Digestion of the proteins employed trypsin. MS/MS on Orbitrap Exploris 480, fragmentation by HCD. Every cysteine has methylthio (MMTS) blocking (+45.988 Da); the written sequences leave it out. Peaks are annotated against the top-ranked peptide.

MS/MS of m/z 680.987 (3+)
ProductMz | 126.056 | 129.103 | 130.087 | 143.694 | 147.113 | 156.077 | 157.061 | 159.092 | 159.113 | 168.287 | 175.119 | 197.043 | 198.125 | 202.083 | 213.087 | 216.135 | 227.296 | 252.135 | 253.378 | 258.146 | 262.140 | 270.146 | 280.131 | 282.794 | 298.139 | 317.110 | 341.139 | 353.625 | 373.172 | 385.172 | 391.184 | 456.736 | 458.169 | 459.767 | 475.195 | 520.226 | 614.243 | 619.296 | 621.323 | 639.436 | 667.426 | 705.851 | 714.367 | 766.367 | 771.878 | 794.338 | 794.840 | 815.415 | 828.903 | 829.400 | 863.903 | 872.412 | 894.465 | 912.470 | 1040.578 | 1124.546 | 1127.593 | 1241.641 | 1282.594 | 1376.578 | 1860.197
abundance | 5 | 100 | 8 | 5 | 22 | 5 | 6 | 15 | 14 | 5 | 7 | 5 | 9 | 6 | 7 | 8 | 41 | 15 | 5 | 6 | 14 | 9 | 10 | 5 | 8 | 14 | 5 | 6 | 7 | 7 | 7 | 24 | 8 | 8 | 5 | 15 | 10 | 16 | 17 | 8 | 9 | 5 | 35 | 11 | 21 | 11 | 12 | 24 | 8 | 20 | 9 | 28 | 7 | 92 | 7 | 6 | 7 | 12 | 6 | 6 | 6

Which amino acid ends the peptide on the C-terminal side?
K, lysine.

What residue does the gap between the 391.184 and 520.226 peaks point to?
The match is glutamate (E): gap 129.042, residue mass 129.043.

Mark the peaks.
147.113 is y1 +K; 262.140 is y2 +D; 391.184 is y3 +E; 520.226 is y4 +E; 619.296 is y5 +V; 815.415 is y7 +PV; 912.470 is y8 +P; 456.736 is y8^2+; 1127.593 is y10 +SK; 1241.641 is y12 +GG; 621.323 is y12^2+; 714.367 is y13^2+ +W; 771.878 is y14^2+ +D; 828.903 is y15^2+ +N; 872.412 is y16^2+ +S; 298.139 is b3 +[-17.0265]-QSV; 385.172 is b4 +S; 614.243 is b6 +ND; 129.103 is y1-H2O; 130.087 is y1-NH3; 373.172 is y3-H2O; 894.465 is y8-H2O; 705.851 is y13-NH3^2+; 863.903 is y16-NH3^2+; 280.131 is b3-H2O; 270.146 is a3; 198.125 is internal-SK-H2O; 202.083 is internal-SN; 216.135 is internal-SK; 317.110 is internal-SND; 159.092 is immonium W

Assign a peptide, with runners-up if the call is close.
1. [-17.0265]-QSVSNDWGGSKPPVVEEDK, high

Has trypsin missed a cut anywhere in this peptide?
No missed cleavages.

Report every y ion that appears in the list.
y1, y2, y3, y4, y5, y7, y8, y10, y12, y13, y14, y15 and y16.

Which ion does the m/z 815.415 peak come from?
That's y7 at m/z 815.415, in other words the last 7 residues (PVVEEDK), charge 1+.